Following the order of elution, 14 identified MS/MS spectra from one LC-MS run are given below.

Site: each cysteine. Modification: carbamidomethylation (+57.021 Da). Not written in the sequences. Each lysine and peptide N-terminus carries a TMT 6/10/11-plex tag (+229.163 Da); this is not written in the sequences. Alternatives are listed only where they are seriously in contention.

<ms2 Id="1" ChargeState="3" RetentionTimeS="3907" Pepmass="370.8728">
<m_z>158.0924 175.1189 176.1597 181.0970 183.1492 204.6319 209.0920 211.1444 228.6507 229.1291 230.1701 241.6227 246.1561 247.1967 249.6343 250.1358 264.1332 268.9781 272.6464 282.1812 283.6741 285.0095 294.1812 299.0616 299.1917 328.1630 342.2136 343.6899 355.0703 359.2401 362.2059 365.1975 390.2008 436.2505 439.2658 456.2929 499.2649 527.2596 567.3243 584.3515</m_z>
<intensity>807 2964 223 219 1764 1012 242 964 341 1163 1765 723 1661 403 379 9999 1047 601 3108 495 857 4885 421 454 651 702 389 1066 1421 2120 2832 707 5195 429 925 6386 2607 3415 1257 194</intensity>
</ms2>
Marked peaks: y1 at 175.1189 | y2 at 246.1561 | y3 at 359.2401 | y4 at 456.2929 | y4^2 at 228.6507 | y5 at 584.3515 | b1 at 390.2008 | b2 at 527.2596 | b2^2 at 264.1332 | b3^2 at 328.1630 | y1-17 at 158.0924 | y2-17 at 229.1291 | y3-17 at 342.2136 | y4-17 at 439.2658 | y5-17 at 567.3243 | a1 at 362.2059 | a2 at 499.2649 | p-17^3 at 365.1975 | PL-28 internal at 183.1492 | PL internal at 211.1444 | PLA internal at 282.1812 | intact tag at 230.1701
Possible peptides:
1. CHQPLAR | secure, 99%
Precursor neutral mass: 1109.597 Da

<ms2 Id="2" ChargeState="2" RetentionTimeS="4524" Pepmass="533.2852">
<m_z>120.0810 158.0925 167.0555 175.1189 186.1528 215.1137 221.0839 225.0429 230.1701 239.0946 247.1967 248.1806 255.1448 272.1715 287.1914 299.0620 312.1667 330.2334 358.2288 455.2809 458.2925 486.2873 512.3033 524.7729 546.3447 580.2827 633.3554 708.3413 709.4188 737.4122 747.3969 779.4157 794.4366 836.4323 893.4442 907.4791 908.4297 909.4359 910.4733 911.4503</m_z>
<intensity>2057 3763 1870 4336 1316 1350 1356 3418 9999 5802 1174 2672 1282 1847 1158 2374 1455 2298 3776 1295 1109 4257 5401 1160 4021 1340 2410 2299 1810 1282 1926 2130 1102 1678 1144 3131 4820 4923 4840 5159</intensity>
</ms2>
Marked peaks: y1 at 175.1189 | y5 at 580.2827 | y6 at 708.3413 | b1 at 358.2288 | b2 at 486.2873 | b3 at 633.3554 | b4 at 747.3969 | y1-17 at 158.0925 | y2-17 at 215.1137 | a1 at 330.2334 | a2 at 458.2925 | p-17^2 at 524.7729 | Imm-F at 120.0810 | intact tag at 230.1701
Possible peptides:
1. QQFNSGR | secure, 99%
Precursor neutral mass: 1064.556 Da

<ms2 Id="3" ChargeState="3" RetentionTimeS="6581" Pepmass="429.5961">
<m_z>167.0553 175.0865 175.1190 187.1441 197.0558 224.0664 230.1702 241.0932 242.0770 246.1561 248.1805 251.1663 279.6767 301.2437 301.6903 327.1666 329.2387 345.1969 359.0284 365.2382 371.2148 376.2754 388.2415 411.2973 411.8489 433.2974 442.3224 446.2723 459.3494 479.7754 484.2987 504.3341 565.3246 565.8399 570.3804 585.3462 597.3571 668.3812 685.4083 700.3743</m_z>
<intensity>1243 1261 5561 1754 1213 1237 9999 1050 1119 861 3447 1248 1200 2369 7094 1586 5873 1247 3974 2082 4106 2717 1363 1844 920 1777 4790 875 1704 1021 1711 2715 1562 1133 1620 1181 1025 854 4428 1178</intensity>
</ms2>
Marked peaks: y1 at 175.1190 | y3 at 388.2415 | y4^2 at 251.1663 | y5^2 at 301.6903 | y8^2 at 479.7754 | b1 at 329.2387 | b2 at 442.3224 | b3 at 570.3804 | b4 at 685.4083 | y3-17 at 371.2148 | y4-17 at 484.2987 | y5-17 at 585.3462 | y6-17 at 700.3743 | b4-17 at 668.3812 | a1 at 301.2437 | intact tag at 230.1702
Possible peptides:
1. VLQDTLGRR | secure, 99%
Precursor neutral mass: 1285.766 Da

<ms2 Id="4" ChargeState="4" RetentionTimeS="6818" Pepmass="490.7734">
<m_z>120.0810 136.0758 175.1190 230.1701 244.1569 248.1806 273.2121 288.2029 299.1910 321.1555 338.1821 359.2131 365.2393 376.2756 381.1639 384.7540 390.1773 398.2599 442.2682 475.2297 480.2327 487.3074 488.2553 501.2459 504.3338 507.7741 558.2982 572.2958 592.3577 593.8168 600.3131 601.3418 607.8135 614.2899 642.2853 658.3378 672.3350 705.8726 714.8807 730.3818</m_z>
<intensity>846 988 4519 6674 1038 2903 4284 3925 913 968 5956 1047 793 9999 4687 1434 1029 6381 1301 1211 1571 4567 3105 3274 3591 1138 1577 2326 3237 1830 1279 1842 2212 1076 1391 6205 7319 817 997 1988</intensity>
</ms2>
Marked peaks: y1 at 376.2756 | y2 at 504.3338 | b1 at 359.2131 | b2 at 488.2553 | b3 at 601.3418 | b4 at 730.3818 | b6^2 at 507.7741 | b7^2 at 572.2958 | b8^2 at 607.8135 | b9^2 at 672.3350 | y2-17 at 487.3074 | y2-17^2 at 244.1569 | intact tag at 230.1701
Possible peptides:
1. EELEQREAELQK | secure, 99%
Precursor neutral mass: 1959.064 Da

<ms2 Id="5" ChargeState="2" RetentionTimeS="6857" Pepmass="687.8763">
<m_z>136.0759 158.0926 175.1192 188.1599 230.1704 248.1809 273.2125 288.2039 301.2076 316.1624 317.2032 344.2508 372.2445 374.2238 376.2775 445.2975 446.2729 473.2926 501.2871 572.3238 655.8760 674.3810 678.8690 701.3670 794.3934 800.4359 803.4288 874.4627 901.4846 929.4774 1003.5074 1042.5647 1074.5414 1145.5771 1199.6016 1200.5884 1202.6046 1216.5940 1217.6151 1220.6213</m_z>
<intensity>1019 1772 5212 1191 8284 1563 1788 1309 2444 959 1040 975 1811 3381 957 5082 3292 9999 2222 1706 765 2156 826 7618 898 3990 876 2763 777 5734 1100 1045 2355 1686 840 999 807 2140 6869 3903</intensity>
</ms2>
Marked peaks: y1 at 175.1192 | y4 at 446.2729 | y6 at 674.3810 | y7 at 803.4288 | y8 at 874.4627 | y9 at 1003.5074 | y10 at 1074.5414 | b1 at 301.2076 | b2 at 372.2445 | b3 at 501.2871 | b4 at 572.3238 | b5 at 701.3670 | b6 at 800.4359 | b7 at 929.4774 | b8 at 1042.5647 | y1-17 at 158.0926 | y3-17 at 316.1624 | a1 at 273.2125 | a2 at 344.2508 | a3 at 473.2926 | a7 at 901.4846 | p-18^2 at 678.8690 | intact tag at 230.1704
Possible peptides:
1. AAEAEVELSAR | secure, 99%
Precursor neutral mass: 1373.738 Da

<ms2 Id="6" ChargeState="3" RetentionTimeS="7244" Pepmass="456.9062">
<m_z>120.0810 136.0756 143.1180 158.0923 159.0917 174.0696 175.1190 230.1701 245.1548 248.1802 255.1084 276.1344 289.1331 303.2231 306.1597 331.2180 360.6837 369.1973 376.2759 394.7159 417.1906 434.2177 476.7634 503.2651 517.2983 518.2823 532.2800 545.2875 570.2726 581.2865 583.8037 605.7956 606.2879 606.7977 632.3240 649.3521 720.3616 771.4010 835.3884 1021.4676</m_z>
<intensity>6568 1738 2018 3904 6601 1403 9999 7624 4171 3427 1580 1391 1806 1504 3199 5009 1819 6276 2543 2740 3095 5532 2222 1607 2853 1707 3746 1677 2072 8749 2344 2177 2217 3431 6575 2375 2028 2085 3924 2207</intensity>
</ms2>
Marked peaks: y1 at 175.1190 | y2 at 306.1597 | y3 at 434.2177 | y4 at 581.2865 | y5^2 at 369.1973 | b1 at 331.2180 | b2 at 517.2983 | b3 at 632.3240 | b4^2 at 394.7159 | b6^2 at 532.2800 | y1-17 at 158.0923 | y2-17 at 289.1331 | y3-17 at 417.1906 | y5-17 at 720.3616 | y5-17^2 at 360.6837 | y6-17 at 835.3884 | y7-17 at 1021.4676 | b4-17 at 771.4010 | a1 at 303.2231 | FQ internal at 276.1344 | Imm-F at 120.0810 | Imm-W at 159.0917 | intact tag at 230.1701
Possible peptides:
1. TWDRFQMR | secure, 99%
Precursor neutral mass: 1367.697 Da

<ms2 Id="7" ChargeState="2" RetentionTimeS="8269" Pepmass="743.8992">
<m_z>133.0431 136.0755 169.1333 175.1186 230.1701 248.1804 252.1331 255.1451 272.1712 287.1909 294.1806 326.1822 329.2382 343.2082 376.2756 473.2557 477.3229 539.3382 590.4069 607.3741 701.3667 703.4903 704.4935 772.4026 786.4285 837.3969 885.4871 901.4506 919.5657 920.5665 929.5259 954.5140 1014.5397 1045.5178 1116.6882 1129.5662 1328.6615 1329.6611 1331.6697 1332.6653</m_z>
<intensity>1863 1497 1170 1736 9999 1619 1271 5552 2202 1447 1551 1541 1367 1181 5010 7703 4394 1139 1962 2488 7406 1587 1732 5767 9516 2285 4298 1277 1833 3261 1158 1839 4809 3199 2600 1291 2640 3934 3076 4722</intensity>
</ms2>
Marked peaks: y1 at 175.1186 | y2 at 272.1712 | y3 at 343.2082 | y7 at 786.4285 | y8 at 901.4506 | y9 at 1014.5397 | y10 at 1129.5662 | b1 at 287.1909 | b3 at 473.2557 | b5 at 701.3667 | b6 at 772.4026 | b7 at 885.4871 | b8 at 1045.5178 | y2-17 at 255.1451 | y3-17 at 326.1822 | Imm-C(cam) at 133.0431 | intact tag at 230.1701
Possible peptides:
1. GADIDALCVAPR | secure, 99%
Precursor neutral mass: 1485.784 Da

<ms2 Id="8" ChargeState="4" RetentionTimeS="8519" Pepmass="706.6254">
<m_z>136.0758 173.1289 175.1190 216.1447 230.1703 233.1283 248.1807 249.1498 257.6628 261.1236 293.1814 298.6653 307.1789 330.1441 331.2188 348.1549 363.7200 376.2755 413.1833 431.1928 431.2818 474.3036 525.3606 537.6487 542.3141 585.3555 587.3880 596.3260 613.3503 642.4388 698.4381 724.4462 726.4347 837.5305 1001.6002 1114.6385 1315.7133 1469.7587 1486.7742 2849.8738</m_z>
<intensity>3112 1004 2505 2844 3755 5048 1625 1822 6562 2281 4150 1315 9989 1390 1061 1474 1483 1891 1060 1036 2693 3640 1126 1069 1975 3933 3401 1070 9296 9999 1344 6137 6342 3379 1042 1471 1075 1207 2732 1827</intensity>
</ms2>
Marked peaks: y1 at 175.1190 | y4 at 474.3036 | y5 at 587.3880 | y6 at 724.4462 | y7 at 837.5305 | y9 at 1114.6385 | y11 at 1315.7133 | y13 at 1486.7742 | b1 at 331.2188 | y13-17 at 1469.7587 | b3-64 at 542.3141 | b4-64 at 613.3503 | b5-64 at 726.4347 | PYS-18 internal at 330.1441 | PYS internal at 348.1549 | Imm-Y at 136.0758 | intact tag at 230.1703
Possible peptides:
1. TM[Oxidation]QALPYSTVGNSNNYLHLSVLR | probable, 90%
Precursor neutral mass: 2822.472 Da

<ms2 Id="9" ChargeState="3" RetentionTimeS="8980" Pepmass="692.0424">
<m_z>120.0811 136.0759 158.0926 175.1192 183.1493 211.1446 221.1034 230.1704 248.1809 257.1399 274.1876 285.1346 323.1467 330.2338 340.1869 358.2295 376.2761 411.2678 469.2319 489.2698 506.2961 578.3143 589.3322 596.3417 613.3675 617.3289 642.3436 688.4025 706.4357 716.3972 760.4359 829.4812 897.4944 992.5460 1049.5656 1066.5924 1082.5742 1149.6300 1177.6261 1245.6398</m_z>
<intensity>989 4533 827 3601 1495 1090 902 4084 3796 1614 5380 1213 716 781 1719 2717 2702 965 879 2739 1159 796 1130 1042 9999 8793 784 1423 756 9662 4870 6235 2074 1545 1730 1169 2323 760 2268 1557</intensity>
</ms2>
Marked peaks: y1 at 175.1192 | y2 at 274.1876 | y5 at 613.3675 | y6 at 760.4359 | y7 at 897.4944 | y9 at 1082.5742 | y10 at 1245.6398 | b1 at 358.2295 | b2 at 489.2698 | b3 at 617.3289 | b4 at 716.3972 | b5 at 829.4812 | b6 at 992.5460 | b7 at 1049.5656 | b8 at 1177.6261 | y1-17 at 158.0926 | y5-17 at 596.3417 | a1 at 330.2338 | a3 at 589.3322 | a4 at 688.4025 | a8 at 1149.6300 | PI-28 internal at 183.1493 | PI internal at 211.1446 | HF-28 internal at 257.1399 | HF internal at 285.1346 | GQH internal at 323.1467 | PIE internal at 340.1869 | Imm-F at 120.0811 | Imm-Y at 136.0759 | intact tag at 230.1704
Possible peptides:
1. QMQVLYGQHFPIEVR | secure, 99%
Precursor neutral mass: 2073.105 Da

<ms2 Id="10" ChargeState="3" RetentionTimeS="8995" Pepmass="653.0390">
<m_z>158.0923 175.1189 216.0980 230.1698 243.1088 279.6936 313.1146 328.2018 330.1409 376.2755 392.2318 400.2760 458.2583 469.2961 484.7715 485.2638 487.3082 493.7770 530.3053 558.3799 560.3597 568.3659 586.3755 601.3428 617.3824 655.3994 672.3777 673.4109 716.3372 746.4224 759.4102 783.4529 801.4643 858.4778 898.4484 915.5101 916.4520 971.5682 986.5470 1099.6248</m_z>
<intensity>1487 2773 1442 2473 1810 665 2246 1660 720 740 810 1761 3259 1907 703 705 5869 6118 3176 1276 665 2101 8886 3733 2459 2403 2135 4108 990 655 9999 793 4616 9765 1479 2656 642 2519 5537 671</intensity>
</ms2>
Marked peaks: y1 at 175.1189 | y5 at 530.3053 | y6 at 601.3428 | y7 at 672.3777 | y8 at 759.4102 | y9 at 858.4778 | y10 at 971.5682 | b2 at 400.2760 | b3 at 487.3082 | b4 at 586.3755 | b5 at 673.4109 | b6 at 801.4643 | b7 at 915.5101 | b8 at 986.5470 | b9 at 1099.6248 | y1-17 at 158.0923 | b3-18 at 469.2961 | b4-18 at 568.3659 | b5-18 at 655.3994 | b6-18 at 783.4529 | a4 at 558.3799 | SQ internal at 216.0980 | QN internal at 243.1088 | SQN internal at 330.1409 | intact tag at 230.1698
Possible peptides:
1. VASVSQNAIVSAAGNIAR | secure, 99%
Precursor neutral mass: 1956.095 Da
Looks chimeric with: DAGEGGLSLAIEGPSK, charge 3, m/z 653.70; its peaks: y1 at 376.2755 | y3 at 560.3597 | y4 at 617.3824 | b6 at 716.3372 | y5 at 746.4224 | b8 at 916.4520

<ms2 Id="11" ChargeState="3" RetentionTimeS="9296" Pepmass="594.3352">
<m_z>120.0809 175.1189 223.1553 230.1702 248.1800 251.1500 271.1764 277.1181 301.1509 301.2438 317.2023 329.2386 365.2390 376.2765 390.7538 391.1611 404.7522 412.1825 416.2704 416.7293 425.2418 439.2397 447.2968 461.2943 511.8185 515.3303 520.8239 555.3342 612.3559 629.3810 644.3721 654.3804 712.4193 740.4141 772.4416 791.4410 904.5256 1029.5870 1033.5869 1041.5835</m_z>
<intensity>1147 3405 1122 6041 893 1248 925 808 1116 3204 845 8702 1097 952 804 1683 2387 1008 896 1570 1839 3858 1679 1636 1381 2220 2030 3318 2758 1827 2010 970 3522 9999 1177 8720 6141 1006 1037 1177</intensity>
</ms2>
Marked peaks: y1 at 175.1189 | y4 at 515.3303 | y5 at 644.3721 | y6 at 791.4410 | y7 at 904.5256 | y8 at 1041.5835 | b1 at 329.2386 | b3 at 555.3342 | b4 at 612.3559 | b5 at 740.4141 | b6^2 at 439.2397 | y2-17 at 271.1764 | a1 at 301.2438 | a5 at 712.4193 | HL-28 internal at 223.1553 | HL internal at 251.1500 | FE internal at 277.1181 | FEN internal at 391.1611 | PEGQ internal at 412.1825 | Imm-F at 120.0809 | intact tag at 230.1702
Possible peptides:
1. VPEGQHLFENLLR | secure, 99%
Precursor neutral mass: 1779.984 Da

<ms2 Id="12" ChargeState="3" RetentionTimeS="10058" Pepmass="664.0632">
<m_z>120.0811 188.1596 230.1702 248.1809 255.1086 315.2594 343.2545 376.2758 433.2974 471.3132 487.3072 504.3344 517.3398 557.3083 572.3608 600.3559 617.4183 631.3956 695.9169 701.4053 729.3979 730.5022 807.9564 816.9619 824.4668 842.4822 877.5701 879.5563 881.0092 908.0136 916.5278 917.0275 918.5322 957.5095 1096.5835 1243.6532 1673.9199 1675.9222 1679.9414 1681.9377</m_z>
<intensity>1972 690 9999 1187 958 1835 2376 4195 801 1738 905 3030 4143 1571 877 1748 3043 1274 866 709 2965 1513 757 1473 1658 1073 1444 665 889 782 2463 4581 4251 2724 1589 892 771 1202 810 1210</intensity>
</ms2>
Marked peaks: y1 at 376.2758 | y2 at 504.3344 | y3 at 617.4183 | y4 at 730.5022 | y5 at 877.5701 | y6^2 at 517.3398 | y8^2 at 631.3956 | y9^2 at 695.9169 | y11^2 at 824.4668 | b1 at 343.2545 | b2 at 471.3132 | b3 at 600.3559 | b4 at 729.3979 | b5 at 842.4822 | b6 at 957.5095 | b7^2 at 557.3083 | b11^2 at 807.9564 | y2-17 at 487.3072 | b7-17 at 1096.5835 | b8-17 at 1243.6532 | a1 at 315.2594 | a3 at 572.3608 | a4 at 701.4053 | Imm-F at 120.0811 | intact tag at 230.1702
Possible peptides:
1. IQEELDRFLLQK | secure, 99%
Precursor neutral mass: 1989.168 Da

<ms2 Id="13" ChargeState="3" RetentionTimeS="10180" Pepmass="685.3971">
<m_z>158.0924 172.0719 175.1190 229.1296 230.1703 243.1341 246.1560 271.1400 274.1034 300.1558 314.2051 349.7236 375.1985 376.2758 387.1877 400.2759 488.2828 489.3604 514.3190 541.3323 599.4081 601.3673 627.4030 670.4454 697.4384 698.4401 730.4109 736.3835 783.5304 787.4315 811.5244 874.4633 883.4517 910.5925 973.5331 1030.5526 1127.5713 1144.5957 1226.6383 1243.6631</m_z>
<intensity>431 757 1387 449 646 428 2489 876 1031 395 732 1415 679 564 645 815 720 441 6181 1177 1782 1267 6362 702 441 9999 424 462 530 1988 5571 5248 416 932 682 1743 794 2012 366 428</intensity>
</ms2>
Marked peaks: y1 at 175.1190 | y2 at 246.1560 | y3 at 375.1985 | y4 at 488.2828 | y5 at 601.3673 | y6 at 730.4109 | y7 at 787.4315 | y8 at 874.4633 | y9 at 973.5331 | y10 at 1030.5526 | y11 at 1144.5957 | y12 at 1243.6631 | b2 at 400.2759 | b3 at 514.3190 | b4 at 627.4030 | b5 at 698.4401 | b6 at 811.5244 | b7 at 910.5925 | y1-17 at 158.0924 | y2-17 at 229.1296 | y11-17 at 1127.5713 | y12-17 at 1226.6383 | a4 at 599.4081 | a5 at 670.4454 | a6 at 783.5304 | NG internal at 172.0719 | EL internal at 243.1341 | VNG internal at 271.1400 | SGE internal at 274.1034 | GEL internal at 300.1558 | SGEL internal at 387.1877 | intact tag at 230.1703
Possible peptides:
1. GLNIALVNGVSGELIEAR | secure, 99%
Precursor neutral mass: 2053.169 Da

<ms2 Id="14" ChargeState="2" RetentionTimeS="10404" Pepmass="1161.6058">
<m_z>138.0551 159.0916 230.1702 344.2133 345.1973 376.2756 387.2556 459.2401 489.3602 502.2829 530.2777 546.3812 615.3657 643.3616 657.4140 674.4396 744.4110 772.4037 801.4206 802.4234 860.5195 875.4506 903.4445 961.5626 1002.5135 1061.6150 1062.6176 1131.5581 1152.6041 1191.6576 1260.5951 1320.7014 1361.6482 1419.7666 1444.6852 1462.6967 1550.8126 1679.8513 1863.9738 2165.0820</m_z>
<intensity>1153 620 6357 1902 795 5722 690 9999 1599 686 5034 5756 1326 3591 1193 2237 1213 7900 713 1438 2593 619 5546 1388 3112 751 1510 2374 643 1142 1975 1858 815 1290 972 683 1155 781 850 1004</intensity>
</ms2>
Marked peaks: y1 at 376.2756 | y2 at 489.3602 | y3 at 546.3812 | y4 at 674.4396 | y5 at 860.5195 | y6 at 961.5626 | y7 at 1062.6176 | y8 at 1191.6576 | y9 at 1320.7014 | y10 at 1419.7666 | y11 at 1550.8126 | y12 at 1679.8513 | y14 at 1863.9738 | b1 at 344.2133 | b2 at 459.2401 | b3 at 530.2777 | b4 at 643.3616 | b5 at 772.4037 | b6 at 903.4445 | b7 at 1002.5135 | b8 at 1131.5581 | b9 at 1260.5951 | b10 at 1361.6482 | b11 at 1462.6967 | y4-17 at 657.4140 | b11-18 at 1444.6852 | a3 at 502.2829 | a4 at 615.3657 | a5 at 744.4110 | a6 at 875.4506 | p-18^2 at 1152.6041 | Imm-W at 159.0916 | intact tag at 230.1702
Possible peptides:
1. NDALEMVEETTWQGLK | secure, 99%
Precursor neutral mass: 2321.197 Da

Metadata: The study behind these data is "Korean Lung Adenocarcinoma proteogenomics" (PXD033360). The specimen is from Homo sapiens. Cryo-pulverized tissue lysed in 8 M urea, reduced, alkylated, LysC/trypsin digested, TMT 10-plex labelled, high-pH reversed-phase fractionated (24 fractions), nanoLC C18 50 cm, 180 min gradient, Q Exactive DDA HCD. Sample details: material: lung tissue; clinical group: never-smoker lung adenocarcinoma without EGFR or ALK alteration; extract: tryptic peptides, high-pH reversed-phase fraction, global proteome; fraction: 7. The digest was prepared with trypsin. Instrument: Q Exactive, HCD.